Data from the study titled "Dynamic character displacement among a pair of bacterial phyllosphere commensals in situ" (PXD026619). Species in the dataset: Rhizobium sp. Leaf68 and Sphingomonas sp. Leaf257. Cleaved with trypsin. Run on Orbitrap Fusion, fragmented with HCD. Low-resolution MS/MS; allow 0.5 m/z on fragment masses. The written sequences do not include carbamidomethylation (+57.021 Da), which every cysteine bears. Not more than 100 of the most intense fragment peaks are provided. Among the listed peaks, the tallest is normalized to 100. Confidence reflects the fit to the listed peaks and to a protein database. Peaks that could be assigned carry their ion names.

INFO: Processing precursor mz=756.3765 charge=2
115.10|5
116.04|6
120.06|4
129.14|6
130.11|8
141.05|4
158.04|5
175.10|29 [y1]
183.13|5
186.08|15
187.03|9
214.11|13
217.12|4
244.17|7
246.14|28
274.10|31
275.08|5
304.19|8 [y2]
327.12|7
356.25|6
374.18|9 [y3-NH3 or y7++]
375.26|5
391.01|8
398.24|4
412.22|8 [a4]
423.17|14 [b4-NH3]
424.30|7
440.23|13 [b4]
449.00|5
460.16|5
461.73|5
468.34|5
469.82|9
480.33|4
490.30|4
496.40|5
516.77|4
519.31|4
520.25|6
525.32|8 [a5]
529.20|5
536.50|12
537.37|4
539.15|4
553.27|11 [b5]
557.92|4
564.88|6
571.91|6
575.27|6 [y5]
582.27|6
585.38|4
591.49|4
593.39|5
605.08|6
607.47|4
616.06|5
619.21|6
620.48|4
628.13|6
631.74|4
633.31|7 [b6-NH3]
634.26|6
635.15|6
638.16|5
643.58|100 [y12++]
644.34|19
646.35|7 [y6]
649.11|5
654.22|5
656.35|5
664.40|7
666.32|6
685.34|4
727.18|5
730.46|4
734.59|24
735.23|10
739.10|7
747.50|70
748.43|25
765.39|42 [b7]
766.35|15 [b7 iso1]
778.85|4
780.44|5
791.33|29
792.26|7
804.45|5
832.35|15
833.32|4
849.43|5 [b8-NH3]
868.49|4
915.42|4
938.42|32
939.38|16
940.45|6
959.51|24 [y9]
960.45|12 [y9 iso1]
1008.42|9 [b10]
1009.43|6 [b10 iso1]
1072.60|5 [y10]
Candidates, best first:
* (pyro)-QDGRLPDTAALSER	near certain
Modifications: cyclisation to pyroglutamate on the N-terminus
Chemical formula: C62H102N20O24
Explained intensity: 33%
Cleavages seen: 9 of 13
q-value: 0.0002